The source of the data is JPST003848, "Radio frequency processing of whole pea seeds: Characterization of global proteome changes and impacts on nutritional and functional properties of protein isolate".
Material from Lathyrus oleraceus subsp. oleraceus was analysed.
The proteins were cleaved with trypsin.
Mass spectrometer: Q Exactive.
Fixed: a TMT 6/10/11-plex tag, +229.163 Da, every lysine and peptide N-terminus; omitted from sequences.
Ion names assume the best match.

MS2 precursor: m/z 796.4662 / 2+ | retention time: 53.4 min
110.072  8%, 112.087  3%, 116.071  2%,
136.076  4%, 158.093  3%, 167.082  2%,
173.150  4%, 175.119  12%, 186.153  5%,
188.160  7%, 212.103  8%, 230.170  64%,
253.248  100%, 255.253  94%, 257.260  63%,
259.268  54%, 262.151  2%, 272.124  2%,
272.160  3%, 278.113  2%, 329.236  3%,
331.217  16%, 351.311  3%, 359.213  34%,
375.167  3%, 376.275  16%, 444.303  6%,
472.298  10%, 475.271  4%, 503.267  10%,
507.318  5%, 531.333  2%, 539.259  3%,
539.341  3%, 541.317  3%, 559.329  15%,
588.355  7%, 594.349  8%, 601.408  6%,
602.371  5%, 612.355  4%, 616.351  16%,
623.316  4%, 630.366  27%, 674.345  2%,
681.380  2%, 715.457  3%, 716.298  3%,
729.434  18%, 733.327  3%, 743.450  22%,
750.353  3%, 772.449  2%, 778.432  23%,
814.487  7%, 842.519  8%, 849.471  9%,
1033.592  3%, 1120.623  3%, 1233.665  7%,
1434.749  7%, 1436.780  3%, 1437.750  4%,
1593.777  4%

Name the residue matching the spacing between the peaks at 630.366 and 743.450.
Peak-to-peak difference 113.084; matches leucine or isoleucine (L/I), residue mass 113.084.

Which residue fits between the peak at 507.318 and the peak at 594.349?
Taking the difference yields 87.031, in agreement with serine (S), residue mass 87.032.

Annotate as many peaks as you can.
y1	376.275
y2	507.318
y3	594.349
y4	681.380
y5	778.432
y6	849.471
y8	1033.592
y9	1120.623
b1	359.213
b2	472.298
b3	559.329
b4	630.366
b5	743.450
b6	814.487
b3-H2O	541.317
b4-H2O	612.355
a1	331.217
a2	444.303
a3	531.333
a4	602.371
a5	715.457
int. PSS	272.124
int. ISA	272.160
tag ion	230.170

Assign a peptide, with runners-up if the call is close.
EISALAPSSMK
Reliability: fairly confident
Likely interfering peptide: EGSLLLPNYNSR/2 at m/z 796.44, with y1 175.119, y2 262.151, b3 503.267, y4 539.259, b4 616.351, b5 729.434, y6 750.353, b6 842.519, y11 1233.665